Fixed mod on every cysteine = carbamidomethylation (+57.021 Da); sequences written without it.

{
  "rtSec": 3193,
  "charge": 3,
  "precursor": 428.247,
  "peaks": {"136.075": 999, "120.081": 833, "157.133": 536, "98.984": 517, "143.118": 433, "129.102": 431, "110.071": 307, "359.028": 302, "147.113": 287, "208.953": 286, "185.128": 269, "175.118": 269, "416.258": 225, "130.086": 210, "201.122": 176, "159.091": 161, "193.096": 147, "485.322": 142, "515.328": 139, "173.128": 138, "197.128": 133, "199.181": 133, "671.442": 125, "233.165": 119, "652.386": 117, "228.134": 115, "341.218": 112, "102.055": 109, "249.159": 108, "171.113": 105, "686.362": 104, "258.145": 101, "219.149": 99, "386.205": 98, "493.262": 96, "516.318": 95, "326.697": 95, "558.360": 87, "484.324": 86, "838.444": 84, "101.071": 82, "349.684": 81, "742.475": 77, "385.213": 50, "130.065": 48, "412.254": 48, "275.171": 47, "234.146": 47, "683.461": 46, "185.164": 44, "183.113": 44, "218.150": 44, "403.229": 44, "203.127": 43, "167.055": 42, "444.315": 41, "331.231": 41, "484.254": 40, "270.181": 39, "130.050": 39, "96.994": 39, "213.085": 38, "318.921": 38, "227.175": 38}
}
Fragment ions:
ion	m/z
immonium E	102.06
immonium H	110.07
immonium F	120.08
a2	157.13
y1	175.12
b2	185.13
internal VGA	228.13
y6++	326.70
internal VGAL	341.22
y4	416.26
y9-H2O++	484.25
y9++	493.26
y5	515.33
y6	652.39
y8	838.44
Best hit: LALFGEHVGALR
Confidence: firm, 99%
Modified residues: none
Theoretical neutral mass: 1281.7194 Da
Intensity explained: 33%
Backbone bonds with an ion: 7 of 11
Protein: RNA polymerase II-associated protein 1 (RPAP1, Q9BWH6)
Protein positions: 1246-1257
Protein's organism: Homo sapiens
Precursor neutral mass: 1281.719 Da
Probably co-isolated: LAINLLAK [z=2] - y1 147.11, y2 218.15, y3 331.23, b4 412.25, y4 444.32, y5 558.36, y6 671.44, y7 742.48

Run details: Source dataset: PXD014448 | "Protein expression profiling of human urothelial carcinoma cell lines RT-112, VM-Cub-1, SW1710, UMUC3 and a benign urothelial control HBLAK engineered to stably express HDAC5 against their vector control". Sample origin: Homo sapiens. The sample: strain: VM-CUB-1; material: cultured cells; genotype: empty vector control; health: urothelial carcinoma; medium: DMEM GlutaMAX with 10% fetal calf serum. enzyme=trypsin. The fragmentation method was HCD, and the measurements were made on Q Exactive.